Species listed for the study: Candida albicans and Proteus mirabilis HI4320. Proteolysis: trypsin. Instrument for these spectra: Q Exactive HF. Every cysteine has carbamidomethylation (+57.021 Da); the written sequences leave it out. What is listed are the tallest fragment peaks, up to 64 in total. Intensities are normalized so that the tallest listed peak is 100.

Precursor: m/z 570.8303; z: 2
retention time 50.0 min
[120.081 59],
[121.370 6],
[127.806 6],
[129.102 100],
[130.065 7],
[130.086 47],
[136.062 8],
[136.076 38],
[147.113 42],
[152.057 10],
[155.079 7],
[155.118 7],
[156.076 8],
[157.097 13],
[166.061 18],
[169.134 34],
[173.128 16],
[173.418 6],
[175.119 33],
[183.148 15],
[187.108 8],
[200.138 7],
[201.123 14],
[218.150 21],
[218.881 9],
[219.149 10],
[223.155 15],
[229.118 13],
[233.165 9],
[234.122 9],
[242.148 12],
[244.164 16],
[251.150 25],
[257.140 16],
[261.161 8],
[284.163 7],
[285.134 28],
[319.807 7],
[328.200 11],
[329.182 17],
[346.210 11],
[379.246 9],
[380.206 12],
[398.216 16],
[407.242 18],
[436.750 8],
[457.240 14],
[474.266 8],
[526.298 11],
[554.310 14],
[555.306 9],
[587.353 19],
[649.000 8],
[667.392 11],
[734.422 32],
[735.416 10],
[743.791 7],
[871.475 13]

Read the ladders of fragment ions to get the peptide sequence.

Given a precursor m/z of 570.8303 and a charge of 2+, the neutral mass equals 1139.646 Da.

y ions, from the C-terminus, starting at water plus a proton (19.018):
y1 147.113: +128.095 = K
y2 218.150: +71.037 = A
y3 346.210: +128.060 = Q
y4 474.266: +128.056 = Q
y5 587.353: +113.087 = L/I
y6 734.422: +147.069 = F
y7 871.475: +137.053 = H
From the final y ion to the full peptide (MH+): 269.18 = a gap, perhaps L/I + R

We read the b series from the N-terminus, starting from a proton (1.007):
b(n) 157.097: +156.090 = a gap, perhaps R, or G + V
b(n) 407.242: +250.145 = a gap, perhaps H + L/I
b(n) 554.310: +147.068 = F
b(n) 667.392: +113.082 = L/I

Joining the ladders at b 157.097 and y 871.475: 113.09 = L/I

Partial sequence: {156.090}LHFLQQAK. Leu and Ile weigh the same, so both are written L.

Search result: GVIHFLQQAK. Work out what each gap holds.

GV weighs 156.090, for the gap of 156.090.
Its calculated mass is 1139.645 Da, and the precursor gives 1139.646.

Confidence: 99%
Fragment matches: 120.081 -> imm. F | 129.102 -> a2 | 130.086 -> y1-NH3 | 147.113 -> y1 | 157.097 -> b2 | 200.138 -> y2-H2O | 201.123 -> y2-NH3 | 218.150 -> y2 | 223.155 -> int(IH-CO) | 233.165 -> int(FL-CO) | 251.150 -> int(IH) | 257.140 -> int(HF-CO) | 261.161 -> int(FL) | 285.134 -> int(HF) | 328.200 -> y3-H2O | 329.182 -> y3-NH3 | 346.210 -> y3 | 379.246 -> a4 | 398.216 -> int(IHF) | 407.242 -> b4 | 457.240 -> y4-NH3 | 474.266 -> y4 | 554.310 -> b5 | 587.353 -> y5 | 667.392 -> b6 | 734.422 -> y6 | 871.475 -> y7